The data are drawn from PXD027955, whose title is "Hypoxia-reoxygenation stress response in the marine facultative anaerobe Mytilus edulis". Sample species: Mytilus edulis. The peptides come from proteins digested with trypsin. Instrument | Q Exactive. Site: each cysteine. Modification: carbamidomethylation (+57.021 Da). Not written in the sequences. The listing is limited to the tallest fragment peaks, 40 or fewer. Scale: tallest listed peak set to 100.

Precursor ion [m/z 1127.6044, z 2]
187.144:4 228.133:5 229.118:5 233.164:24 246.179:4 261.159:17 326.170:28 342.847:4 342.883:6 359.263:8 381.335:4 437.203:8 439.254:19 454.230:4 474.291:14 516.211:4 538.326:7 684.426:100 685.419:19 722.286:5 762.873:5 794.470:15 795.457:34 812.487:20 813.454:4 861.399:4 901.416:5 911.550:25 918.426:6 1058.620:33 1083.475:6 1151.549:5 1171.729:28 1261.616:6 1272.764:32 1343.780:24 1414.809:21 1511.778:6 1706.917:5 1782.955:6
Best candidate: FLFGGGGGM(ox)AATLFVQPLDLVK (confident)
Chemical formula: C106H164N24O28S; Precursor mass error: +3.3 ppm; Protein: Mitochondrial 2-oxoglutarate/malate carrier protein (MEDL_28930, A0A8S3S3E6); Species: Mytilus edulis; Observed mass: 2253.194 Da; Order not shown by the fragments: F1-L2, F3-M9, P17-L18, V21-K22
Annotation: 246.18 (y2), 359.26 (y3), 474.29 (y4), 684.43 (y6), 812.49 (y7), 911.55 (y8), 1058.62 (y9), 1272.76 (y11), 1343.78 (y12), 1414.81 (y13), 261.16 (b2), 1083.48 (b12), 794.47 (y7-H2O), 795.46 (y7-NH3), 233.16 (a2), 228.13 (int(VQ)), 229.12 (int(LD)), 326.17 (int(PLD)), 439.25 (int(PLDL)), 454.23 (int(QPLD))